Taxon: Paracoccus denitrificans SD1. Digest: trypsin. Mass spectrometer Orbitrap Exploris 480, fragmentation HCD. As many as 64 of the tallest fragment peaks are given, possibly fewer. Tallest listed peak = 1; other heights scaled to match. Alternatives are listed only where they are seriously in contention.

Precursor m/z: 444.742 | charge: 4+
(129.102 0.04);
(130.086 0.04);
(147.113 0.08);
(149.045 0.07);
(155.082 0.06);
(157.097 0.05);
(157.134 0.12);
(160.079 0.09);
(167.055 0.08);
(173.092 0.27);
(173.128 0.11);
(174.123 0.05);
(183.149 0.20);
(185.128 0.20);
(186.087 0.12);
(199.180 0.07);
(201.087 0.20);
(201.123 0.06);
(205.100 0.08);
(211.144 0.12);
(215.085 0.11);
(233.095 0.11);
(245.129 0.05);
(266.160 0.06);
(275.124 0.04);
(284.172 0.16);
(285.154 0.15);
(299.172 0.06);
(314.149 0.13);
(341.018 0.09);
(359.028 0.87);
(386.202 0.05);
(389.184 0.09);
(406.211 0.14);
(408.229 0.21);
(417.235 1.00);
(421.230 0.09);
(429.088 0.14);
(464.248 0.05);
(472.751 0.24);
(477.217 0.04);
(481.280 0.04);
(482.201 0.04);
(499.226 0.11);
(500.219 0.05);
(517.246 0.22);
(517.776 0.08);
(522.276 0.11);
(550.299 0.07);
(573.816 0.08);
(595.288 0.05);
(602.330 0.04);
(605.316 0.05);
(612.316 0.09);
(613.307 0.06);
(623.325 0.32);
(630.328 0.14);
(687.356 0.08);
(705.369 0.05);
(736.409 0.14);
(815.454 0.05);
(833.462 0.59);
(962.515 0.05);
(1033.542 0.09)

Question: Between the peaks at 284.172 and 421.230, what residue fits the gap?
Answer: It works out to 137.058, which fits histidine (H) (residue mass 137.059).

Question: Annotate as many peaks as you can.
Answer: 147.113 y1 +K, 284.172 y2 +H, 421.230 y3 +H, 522.276 y4 +T, 623.325 y5 +T, 736.409 y6 +L, 833.462 y7 +P, 417.235 y7²⁺, 1033.542 y9 +AE, 573.816 y10²⁺ +I, 233.095 b2 +MT, 389.184 b4 +VG, 517.246 b5 +Q, 630.328 b6 +I, 129.102 y1-H2O, 130.086 y1-NH3, 266.160 y2-H2O, 605.316 y5-H2O, 815.454 y7-H2O, 408.229 y7-H2O²⁺, 472.751 y8-H2O²⁺, 215.085 b2-H2O, 314.149 b3-H2O, 500.219 b5-NH3, 612.316 b6-H2O, 613.307 b6-NH3, 205.100 a2, 602.330 a6, 157.097 internal-VG, 157.134 internal-IA-CO, 173.092 internal-AE-CO, 173.128 internal-TV-CO, 183.149 internal-PL-CO, 185.128 internal-IA, 186.087 internal-GQ, 201.087 internal-AE, 201.123 internal-TV, 211.144 internal-PL, 275.124 internal-HH, 285.154 internal-VGQ, 299.172 internal-GQI, 386.202 internal-TVGQ, 477.217 internal-TTHH, 550.299 internal-PLTTH, 687.356 internal-PLTTHH

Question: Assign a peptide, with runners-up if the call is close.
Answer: MTVGQIIAEPLTTHHK [0.99]

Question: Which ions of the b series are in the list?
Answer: b2, b4, b5 and b6.

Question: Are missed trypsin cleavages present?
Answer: No missed sites.